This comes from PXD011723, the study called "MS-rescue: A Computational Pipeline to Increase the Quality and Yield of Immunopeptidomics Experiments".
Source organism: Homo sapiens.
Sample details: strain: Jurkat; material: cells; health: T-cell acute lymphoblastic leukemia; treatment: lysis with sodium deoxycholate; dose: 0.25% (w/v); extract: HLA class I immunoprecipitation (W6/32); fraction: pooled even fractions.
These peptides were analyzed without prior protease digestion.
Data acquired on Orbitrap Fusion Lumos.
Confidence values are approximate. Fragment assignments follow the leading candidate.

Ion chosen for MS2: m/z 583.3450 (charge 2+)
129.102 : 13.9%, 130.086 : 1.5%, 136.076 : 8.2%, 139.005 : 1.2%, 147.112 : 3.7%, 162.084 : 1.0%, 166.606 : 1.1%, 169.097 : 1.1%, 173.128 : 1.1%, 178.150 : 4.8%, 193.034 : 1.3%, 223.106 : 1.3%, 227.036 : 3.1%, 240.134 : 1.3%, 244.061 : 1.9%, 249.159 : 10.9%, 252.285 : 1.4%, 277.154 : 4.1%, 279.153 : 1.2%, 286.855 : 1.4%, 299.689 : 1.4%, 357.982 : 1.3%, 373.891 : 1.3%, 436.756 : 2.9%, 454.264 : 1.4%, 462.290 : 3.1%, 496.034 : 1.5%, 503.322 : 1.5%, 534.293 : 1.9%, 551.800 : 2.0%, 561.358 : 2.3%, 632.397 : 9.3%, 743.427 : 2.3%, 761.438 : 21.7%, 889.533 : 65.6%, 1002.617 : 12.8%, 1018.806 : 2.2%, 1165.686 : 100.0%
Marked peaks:
mz,ion
147.112,y1
462.290,y4
561.358,y5
632.397,y6
761.438,y7
889.533,y8
1002.617,y9
277.154,b2
534.293,b4
129.102,y1-18
130.086,y1-17
743.427,y7-18
436.756,y8-17^2+
249.159,a2
1165.686,prec
136.076,Y immonium
What it could be:
* YLKEAVTTLK - 99%
Chemical formula: C54H92N12O16; Calculated mass: 1164.6754 Da; Mass error: +0.0 ppm; Intensity explained: 88%; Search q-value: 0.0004; Taxon: Homo sapiens; Neutral mass: 1164.675 Da; Residues the ladder does not order: T7-L9